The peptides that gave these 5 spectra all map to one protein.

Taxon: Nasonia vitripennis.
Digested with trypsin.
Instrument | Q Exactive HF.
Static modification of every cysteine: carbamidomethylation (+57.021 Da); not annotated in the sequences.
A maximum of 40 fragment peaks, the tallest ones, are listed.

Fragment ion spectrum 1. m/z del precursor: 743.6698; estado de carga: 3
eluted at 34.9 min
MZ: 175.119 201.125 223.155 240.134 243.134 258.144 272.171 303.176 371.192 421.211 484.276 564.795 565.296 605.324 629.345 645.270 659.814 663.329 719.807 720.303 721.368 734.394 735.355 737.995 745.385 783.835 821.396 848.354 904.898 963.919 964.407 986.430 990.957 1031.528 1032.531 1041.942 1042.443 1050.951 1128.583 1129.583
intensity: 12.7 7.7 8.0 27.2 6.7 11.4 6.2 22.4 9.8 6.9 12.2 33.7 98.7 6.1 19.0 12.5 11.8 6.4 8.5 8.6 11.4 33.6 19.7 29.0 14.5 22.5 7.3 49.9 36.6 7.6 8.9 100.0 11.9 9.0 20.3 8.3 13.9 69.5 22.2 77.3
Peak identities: y15(2+) at 986.430, y16(2+) at 1050.951, y13(2+) at 848.354, y14(2+) at 904.898, p-NH3(3+) at 737.995, b2-H2O at 240.134, y12(2+) at 783.835, y2 at 303.176, y16-NH3(2+) at 1042.443, y1 at 175.119, b2 at 258.144, int(IEQ) at 371.192, y11(2+)+i at 720.303, y11(2+) at 719.807, y16-H2O(2+) at 1041.942, b15(2+) at 963.919, b3 at 421.211, int(IE) at 243.134, b5 at 663.329
Assignment: KEYIEQMNSMREEEEQR - very strong

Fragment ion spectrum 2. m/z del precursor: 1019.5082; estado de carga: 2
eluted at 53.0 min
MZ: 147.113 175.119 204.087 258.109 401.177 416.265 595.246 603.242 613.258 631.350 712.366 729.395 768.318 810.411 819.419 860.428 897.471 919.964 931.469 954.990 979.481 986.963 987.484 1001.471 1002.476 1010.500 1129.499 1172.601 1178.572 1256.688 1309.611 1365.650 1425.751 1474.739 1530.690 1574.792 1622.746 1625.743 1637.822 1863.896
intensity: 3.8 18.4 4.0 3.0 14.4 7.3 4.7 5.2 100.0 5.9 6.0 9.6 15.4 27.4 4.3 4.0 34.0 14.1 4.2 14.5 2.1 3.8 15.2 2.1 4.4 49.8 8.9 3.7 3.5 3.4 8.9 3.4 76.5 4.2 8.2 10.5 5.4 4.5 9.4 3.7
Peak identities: b5 at 613.258, y13 at 1425.751, p-H2O(2+) at 1010.500, y16(2+) at 897.471, y15-H2O(2+) at 810.411, y1 at 175.119, y17(2+) at 954.990, b3 at 401.177, y6 at 729.395, y15 at 1637.822, b12 at 1309.611, y3 at 416.265, y6-NH3 at 712.366, b15 at 1622.746, b5-H2O at 595.246, y15(2+) at 819.419, y8 at 931.469, y7 at 860.428, b17 at 1863.896, y10 at 1172.601, b11 at 1178.572, int(EQ) at 258.109, b9 at 979.481
Assignment: EDRPDGPVLQAMPSEQIR - very strong

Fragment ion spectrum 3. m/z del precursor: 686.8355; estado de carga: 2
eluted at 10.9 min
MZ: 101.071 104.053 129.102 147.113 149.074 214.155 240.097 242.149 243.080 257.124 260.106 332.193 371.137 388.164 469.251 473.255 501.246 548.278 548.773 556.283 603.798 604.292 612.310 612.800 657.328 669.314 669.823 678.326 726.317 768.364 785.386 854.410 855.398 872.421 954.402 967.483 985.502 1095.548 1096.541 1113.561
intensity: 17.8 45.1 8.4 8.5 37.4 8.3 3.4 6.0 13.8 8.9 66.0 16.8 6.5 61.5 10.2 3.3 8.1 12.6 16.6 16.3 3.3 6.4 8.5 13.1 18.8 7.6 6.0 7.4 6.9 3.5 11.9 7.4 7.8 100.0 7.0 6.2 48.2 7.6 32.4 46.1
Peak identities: y8 at 872.421, b2 at 260.106, b3 at 388.164, y9 at 985.502, y10 at 1113.561, imm. M at 104.053, y10-NH3 at 1096.541, y6 at 657.328, imm. Q at 101.071, y3 at 332.193, y10-NH3(2+) at 548.773, y5 at 556.283, b2-NH3 at 243.080, y11-NH3(2+) at 612.800, y10-H2O(2+) at 548.278, y7 at 785.386, y4 at 469.251, int(QQ) at 257.124, y11-H2O(2+) at 612.310, y1 at 147.113, y1-H2O at 129.102, int(QI-CO) at 214.155, b4 at 501.246, y8-NH3 at 855.398, y10-H2O at 1095.548, p-NH3(2+) at 678.326, y8-H2O at 854.410, b3-NH3 at 371.137, int(QI) at 242.149, y7-NH3 at 768.364, a4 at 473.255
Assignment: MQQISQTSHGQK - very strong

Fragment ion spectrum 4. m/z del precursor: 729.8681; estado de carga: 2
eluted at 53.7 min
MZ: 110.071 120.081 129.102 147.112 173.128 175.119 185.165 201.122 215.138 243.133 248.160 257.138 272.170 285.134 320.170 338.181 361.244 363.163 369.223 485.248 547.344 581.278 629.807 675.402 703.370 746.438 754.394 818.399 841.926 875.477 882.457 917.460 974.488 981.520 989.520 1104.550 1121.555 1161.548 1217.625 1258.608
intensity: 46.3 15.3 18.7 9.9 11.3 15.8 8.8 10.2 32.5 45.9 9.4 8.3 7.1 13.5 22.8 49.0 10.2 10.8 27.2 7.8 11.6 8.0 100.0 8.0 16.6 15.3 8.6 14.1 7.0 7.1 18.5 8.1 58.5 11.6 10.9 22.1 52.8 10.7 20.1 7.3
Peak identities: y11(2+) at 629.807, y9 at 974.488, y10 at 1121.555, b3 at 338.181, imm. H at 110.071, b3-H2O at 320.170, y6 at 703.370, y1 at 175.119, imm. F at 120.081, y7 at 818.399, int(HF) at 285.134, a2 at 173.128, b2 at 201.122, int(HF-CO) at 257.138, y8 at 917.460, b4 at 485.248, y11 at 1258.608
Assignment: SIHFGVDLSEAQR - very strong
Further peaks fit a co-eluting peptide: FTNLVQFTHPPR (2+), giving y2 at 272.170, b3 at 363.163, y3 at 369.223, y6 at 754.394, y7 at 882.457, y8 at 981.520

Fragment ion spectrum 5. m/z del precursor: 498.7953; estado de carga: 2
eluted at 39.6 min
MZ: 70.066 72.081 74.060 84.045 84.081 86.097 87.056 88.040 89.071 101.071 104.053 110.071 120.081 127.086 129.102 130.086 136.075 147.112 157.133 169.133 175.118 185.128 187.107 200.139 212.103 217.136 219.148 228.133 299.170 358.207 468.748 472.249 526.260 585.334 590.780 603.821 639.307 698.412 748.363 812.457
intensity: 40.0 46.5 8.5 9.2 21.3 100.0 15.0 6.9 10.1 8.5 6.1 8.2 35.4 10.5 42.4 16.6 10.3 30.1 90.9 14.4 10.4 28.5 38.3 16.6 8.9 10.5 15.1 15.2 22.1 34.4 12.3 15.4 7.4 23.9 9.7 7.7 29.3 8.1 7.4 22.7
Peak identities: imm. L/I at 86.097, a2 at 157.133, y1-H2O at 129.102, imm. P at 70.066, y3 at 358.207, y1 at 147.112, b2 at 185.128, y5 at 585.334, y7 at 812.457, b3 at 299.170, imm. K-NH3 at 84.081, y1-NH3 at 130.086, int(IN-CO) at 200.139, y4 at 472.249, int(IN) at 228.133, imm. N at 87.056, int(NP) at 212.103, y6 at 698.412
Assignment: AINIINPNK - very strong

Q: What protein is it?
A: Eukaryotic translation initiation factor 3 subunit A (100116055, A0A7M7GFH7).

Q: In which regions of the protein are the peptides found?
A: SIHFGVDLSEAQR (490-502), EDRPDGPVLQAMPSEQIR (503-520), AINIINPNK (533-541), KEYIEQMNSMREEEEQR (579-595), MQQISQTSHGQK (640-651).

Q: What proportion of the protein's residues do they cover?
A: Sequence coverage is 6% (69 of 1083 residues).